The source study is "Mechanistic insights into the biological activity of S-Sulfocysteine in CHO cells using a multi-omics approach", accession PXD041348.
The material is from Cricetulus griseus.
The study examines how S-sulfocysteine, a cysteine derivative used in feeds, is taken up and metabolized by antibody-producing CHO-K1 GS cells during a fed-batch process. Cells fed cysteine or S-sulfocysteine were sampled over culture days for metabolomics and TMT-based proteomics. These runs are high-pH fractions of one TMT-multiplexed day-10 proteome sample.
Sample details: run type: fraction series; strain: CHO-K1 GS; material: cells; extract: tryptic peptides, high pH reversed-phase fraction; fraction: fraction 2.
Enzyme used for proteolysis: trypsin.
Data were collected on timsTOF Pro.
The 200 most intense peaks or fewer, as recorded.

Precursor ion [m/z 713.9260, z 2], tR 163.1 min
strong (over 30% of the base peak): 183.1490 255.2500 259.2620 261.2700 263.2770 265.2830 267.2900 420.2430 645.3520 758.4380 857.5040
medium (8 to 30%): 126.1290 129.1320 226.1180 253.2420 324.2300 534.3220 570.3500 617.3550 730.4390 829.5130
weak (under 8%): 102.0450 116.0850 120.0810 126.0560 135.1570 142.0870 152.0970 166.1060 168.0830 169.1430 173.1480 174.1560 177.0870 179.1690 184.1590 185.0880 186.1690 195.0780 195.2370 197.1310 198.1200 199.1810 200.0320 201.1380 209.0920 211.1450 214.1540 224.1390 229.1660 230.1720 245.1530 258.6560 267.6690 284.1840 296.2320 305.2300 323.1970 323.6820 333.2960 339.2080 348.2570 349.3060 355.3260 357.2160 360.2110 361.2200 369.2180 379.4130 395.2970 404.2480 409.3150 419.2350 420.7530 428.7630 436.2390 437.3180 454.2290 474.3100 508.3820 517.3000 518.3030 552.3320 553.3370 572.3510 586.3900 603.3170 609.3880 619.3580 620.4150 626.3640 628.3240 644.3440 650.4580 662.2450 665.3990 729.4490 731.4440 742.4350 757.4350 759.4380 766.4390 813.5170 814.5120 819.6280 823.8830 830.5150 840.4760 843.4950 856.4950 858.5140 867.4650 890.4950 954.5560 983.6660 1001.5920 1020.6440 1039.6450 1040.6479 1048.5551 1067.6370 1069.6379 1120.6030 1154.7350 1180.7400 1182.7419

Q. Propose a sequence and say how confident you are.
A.
1) [+304.2071]-DPQLVPILID (95%)

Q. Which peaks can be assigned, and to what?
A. y3 (360.2110), y5 (570.3500), b1 (420.2430), b2 (517.3000), b3 (645.3520), b4 (758.4380), b5 (857.5040), b6 (954.5560), b7 (1067.6370), b8 (1180.7400), y5-18 (552.3320), b3-17 (628.3240), b5-17 (840.4760), a3 (617.3550), a4 (730.4390), a5 (829.5130), a7 (1039.6450), PI-28 internal (183.1490), PI internal (211.1450), PQ internal (226.1180), PIL internal (324.2300), reporter (126.1290), reporter (129.1320), reporter (135.1570), b2 isotope (518.3030), y5-18 isotope (553.3370), a4 isotope (731.4440), b4 isotope (759.4380), a5 isotope (830.5150), b5 isotope (858.5140), a7 isotope (1040.6479)

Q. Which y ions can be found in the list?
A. y3 and y5.

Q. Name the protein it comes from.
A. Sterol-4-alpha-carboxylate 3-dehydrogenase, decarboxylating (Nsdhl, A0A8C2M9Y1), residues 193 to 202 (other genes whose proteins hold it: 2).

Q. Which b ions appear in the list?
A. b1, b2, b3, b4, b5, b6, b7 and b8.